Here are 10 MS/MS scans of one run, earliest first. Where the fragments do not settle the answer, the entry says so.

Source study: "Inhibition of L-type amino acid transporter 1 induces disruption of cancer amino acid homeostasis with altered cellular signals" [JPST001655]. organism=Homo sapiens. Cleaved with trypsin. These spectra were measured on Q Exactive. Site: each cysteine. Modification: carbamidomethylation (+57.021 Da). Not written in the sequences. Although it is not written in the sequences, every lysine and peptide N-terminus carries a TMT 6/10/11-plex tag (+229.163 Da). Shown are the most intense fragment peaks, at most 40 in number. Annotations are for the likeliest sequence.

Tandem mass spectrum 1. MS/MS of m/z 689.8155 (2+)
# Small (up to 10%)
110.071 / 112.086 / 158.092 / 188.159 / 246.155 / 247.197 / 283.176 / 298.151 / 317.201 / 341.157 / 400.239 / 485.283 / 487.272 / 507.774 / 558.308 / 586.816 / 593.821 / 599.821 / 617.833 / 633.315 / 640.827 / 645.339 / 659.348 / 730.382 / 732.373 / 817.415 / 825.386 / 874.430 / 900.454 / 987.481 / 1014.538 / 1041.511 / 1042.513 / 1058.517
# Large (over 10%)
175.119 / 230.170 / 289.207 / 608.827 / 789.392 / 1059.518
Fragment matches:
175.119 y1
246.155 y2
317.201 b1
158.092 y1-NH3
485.283 y5-H2O
659.348 y7-H3PO4
730.382 y8-H3PO4
817.415 y9-H3PO4
400.239 b2-CH4SO
487.272 b3-CH4SO
558.308 b4-CH4SO
645.339 b5-CH4SO
289.207 a1
640.827 p-H3PO4++
112.086 Imm-R-NH3
230.170 intact tag
Candidate: SM[+15.9949]SASS[+79.9663]GLSAR
Chance of being right: 35%
Runners-up: SM[+15.9949]SASSGLS[+79.9663]AR (confidence 30%); SM[+15.9949]SAS[+79.9663]SGLSAR (confidence 30%)

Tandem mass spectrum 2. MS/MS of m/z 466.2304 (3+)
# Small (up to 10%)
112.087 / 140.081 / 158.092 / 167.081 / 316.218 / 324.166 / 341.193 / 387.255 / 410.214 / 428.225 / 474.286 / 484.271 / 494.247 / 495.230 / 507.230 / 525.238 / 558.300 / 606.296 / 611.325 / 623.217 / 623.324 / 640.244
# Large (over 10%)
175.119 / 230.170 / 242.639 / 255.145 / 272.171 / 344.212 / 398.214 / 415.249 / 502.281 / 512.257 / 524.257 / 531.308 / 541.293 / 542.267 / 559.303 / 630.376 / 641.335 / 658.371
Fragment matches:
175.119 y1
272.171 y2
640.244 y5
344.212 b1
415.249 b2
502.281 b3
559.303 b4
658.371 b5
158.092 y1-NH3
255.145 y2-NH3
341.193 y3-H3PO4
428.225 y4-H3PO4
623.217 y5-NH3
484.271 b3-H2O
541.293 b4-H2O
316.218 a1
387.255 a2
474.286 a3
531.308 a4
630.376 a5
112.087 Imm-R-NH3
230.170 intact tag
Candidate: NASGVVNSS[+79.9663]PR
Chance of being right: 98%
Formula: C51[13C]4H95N17[15N]O22P

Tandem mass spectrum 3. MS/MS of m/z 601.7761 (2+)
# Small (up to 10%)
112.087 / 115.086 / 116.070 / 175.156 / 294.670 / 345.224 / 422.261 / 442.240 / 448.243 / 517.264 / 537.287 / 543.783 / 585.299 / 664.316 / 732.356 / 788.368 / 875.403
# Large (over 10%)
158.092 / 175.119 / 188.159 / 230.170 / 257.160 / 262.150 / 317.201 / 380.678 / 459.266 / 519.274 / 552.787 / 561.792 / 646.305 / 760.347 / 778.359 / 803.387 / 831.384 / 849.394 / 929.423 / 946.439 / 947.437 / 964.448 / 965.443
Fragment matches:
175.119 y1
345.224 y3
459.266 y4
317.201 b1
448.243 b2
158.092 y1-NH3
257.160 y2-NH3
442.240 y4-NH3
788.368 y7-H3PO4
517.264 b3-H3PO4
646.305 b4-H3PO4
760.347 b5-H3PO4
831.384 b6-H3PO4
552.787 p-H3PO4++
112.087 Imm-R-NH3
230.170 intact tag
Candidate: SMS[+79.9663]ENAVR
Chance of being right: 99%
Formula: C42[13C]4H81N13[15N]O19PS

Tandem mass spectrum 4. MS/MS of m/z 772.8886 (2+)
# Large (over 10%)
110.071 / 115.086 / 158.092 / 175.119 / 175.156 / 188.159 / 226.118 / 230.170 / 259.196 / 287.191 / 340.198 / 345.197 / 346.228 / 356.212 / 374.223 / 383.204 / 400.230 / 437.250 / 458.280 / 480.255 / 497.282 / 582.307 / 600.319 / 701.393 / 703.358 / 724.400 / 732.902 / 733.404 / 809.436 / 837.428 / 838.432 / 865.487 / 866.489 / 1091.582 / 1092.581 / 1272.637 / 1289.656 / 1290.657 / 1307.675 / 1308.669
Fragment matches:
175.119 y1
400.230 y3
497.282 y4
865.487 y8
1091.582 y10
287.191 b1
158.092 y1-NH3
383.204 y3-NH3
480.255 y4-NH3
356.212 b2-H3PO4
582.307 b4-H3PO4
837.428 b7-H3PO4
259.196 a1
230.170 intact tag
Candidate: GS[+79.9663]PEPSALPPQR
Chance of being right: 98%
Formula: C61[13C]4H107N17[15N]O23P

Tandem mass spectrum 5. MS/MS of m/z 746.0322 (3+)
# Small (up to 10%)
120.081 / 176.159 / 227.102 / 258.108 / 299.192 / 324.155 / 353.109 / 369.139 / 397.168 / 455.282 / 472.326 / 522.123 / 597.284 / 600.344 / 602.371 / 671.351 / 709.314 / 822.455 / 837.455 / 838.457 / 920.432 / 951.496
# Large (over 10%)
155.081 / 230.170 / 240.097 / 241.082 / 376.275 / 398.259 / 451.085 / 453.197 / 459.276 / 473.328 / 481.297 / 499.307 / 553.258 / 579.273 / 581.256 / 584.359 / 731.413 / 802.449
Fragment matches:
376.275 y1
473.328 y2
602.371 y3
731.413 y4
802.449 y5
397.168 b1
597.284 b3
920.432 b6
584.359 y3-H2O
398.259 b2-H3PO4
499.307 b3-H3PO4
579.273 b3-H2O
822.455 b6-H3PO4
951.496 b7-H3PO4
227.102 internal-PE
240.097 internal-EQ-H2O
258.108 internal-EQ
324.155 internal-PPE
453.197 internal-PPEE
581.256 internal-PPEEQ
709.314 internal-PPEEQQ
230.170 intact tag
Candidate: S[+79.9663]VTPPEEQQEAEEPK
Chance of being right: 98%
Formula: C87[13C]8H153N20[15N]2O37P

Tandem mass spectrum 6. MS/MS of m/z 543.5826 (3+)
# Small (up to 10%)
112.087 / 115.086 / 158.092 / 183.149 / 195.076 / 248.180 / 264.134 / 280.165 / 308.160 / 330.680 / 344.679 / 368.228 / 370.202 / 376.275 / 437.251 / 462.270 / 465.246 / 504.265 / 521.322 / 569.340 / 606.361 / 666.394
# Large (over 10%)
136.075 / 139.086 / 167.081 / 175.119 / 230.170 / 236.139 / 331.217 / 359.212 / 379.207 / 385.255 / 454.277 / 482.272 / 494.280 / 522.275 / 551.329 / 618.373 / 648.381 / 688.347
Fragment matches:
175.119 y1
385.255 y3
359.212 b1
522.275 b2
158.092 y1-NH3
368.228 y3-NH3
454.277 y4-H3PO4
551.329 y5-H3PO4
648.381 y6-H3PO4
504.265 b2-H2O
688.347 b4-H3PO4
331.217 a1
494.280 a2
112.087 Imm-R-NH3
136.075 Imm-Y
230.170 intact tag
Candidate: EYPS[+79.9663]PPPS[+79.9663]PLR
Chance of being right: 99%
Formula: C65[13C]4H108N15[15N]O25P2

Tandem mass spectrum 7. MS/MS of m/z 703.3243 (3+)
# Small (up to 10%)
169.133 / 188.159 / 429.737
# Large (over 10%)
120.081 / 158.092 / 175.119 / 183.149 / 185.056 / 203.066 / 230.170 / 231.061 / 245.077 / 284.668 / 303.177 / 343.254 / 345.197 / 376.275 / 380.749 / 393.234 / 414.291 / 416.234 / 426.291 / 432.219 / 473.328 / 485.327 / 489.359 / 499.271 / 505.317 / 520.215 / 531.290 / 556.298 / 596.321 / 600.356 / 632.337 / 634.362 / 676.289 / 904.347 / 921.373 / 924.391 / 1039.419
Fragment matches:
175.119 y1
432.219 y3
676.289 y5
921.373 y7
345.197 b1
416.234 b2
158.092 y1-NH3
904.347 y7-NH3
499.271 b3-H3PO4
596.321 b4-H3PO4
230.170 intact tag
Candidate: DAT[+79.9663]PPVSPINMEDQER
Chance of being right: 80%
Runners-up: DATPPVS[+79.9663]PINMEDQER (confidence 15%)

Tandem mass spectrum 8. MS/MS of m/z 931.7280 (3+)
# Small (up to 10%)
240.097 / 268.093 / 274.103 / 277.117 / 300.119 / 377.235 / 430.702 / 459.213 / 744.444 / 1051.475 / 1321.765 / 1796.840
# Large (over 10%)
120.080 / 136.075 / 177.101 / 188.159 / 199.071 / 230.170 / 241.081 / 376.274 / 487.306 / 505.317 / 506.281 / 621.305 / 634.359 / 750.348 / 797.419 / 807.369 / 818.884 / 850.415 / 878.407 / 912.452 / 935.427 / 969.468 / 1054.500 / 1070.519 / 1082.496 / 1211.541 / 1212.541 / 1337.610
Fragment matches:
376.274 y1
505.317 y2
634.359 y3
797.419 y4
912.452 y5
969.468 y6
1070.519 y7
377.235 b1
506.281 b2
621.305 b3
750.348 b4
807.369 b5
878.407 b6
935.427 b7
1082.496 b8
1211.541 b9
487.306 y2-H2O
850.415 a6
1054.500 a8
274.103 internal-TGD
277.117 internal-FE
120.080 Imm-F
136.075 Imm-Y
230.170 intact tag
1212.541 b9 M+1
Candidate: FEDEGAGFEES[+79.9663]SETGDYEEK
Chance of being right: 55%
Runners-up: FEDEGAGFEESS[+79.9663]ETGDYEEK (confidence 45%)

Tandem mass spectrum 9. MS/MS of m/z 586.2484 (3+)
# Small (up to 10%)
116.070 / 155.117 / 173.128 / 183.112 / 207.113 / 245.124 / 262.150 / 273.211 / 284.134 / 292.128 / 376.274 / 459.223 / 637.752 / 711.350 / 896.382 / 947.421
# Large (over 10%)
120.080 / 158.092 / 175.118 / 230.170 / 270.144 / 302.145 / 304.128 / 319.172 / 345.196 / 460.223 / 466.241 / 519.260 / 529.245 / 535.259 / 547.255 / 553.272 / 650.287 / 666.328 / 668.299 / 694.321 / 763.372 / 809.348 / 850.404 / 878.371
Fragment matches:
175.118 y1
262.150 y2
319.172 y3
466.241 y4
345.196 b1
460.223 b2
547.255 b3
694.321 b4
809.348 b5
896.382 b6
158.092 y1-NH3
245.124 y2-NH3
302.145 y3-NH3
535.259 y5-H3PO4
650.287 y6-H3PO4
763.372 y7-H3PO4
850.404 y8-H3PO4
529.245 b3-H2O
878.371 b6-H2O
519.260 a3
666.328 a4
292.128 internal-FGS
120.080 Imm-F
230.170 intact tag
Candidate: DDSFDSLDS[+79.9663]FGSR
Chance of being right: 95%
Runners-up: DDSFDS[+79.9663]LDSFGSR (confidence 5%)
Formula: C68[13C]4H107N17[15N]O31P

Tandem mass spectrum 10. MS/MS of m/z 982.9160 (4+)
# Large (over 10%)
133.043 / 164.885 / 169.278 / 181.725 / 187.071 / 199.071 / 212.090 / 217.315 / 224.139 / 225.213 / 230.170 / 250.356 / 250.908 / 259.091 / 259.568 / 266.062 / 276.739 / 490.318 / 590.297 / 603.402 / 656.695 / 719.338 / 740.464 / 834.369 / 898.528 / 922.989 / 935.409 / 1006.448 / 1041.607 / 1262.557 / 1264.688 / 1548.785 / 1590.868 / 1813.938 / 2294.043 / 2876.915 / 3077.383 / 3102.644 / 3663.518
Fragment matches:
490.318 y2
603.402 y3
740.464 y4
898.528 y6
590.297 b4
719.338 b5
834.369 b6
935.409 b7
1006.448 b8
133.043 Imm-C(cam)
230.170 intact tag
Candidate: DGSTEDTASS[+79.9663]LCGEEDT[+79.9663]EDEELEAAASHLNK
Chance of being right: 40%
Runners-up: DGSTEDTAS[+79.9663]S[+79.9663]LCGEEDTEDEELEAAASHLNK (confidence 30%); DGSTEDTAS[+79.9663]SLCGEEDT[+79.9663]EDEELEAAASHLNK (confidence 15%)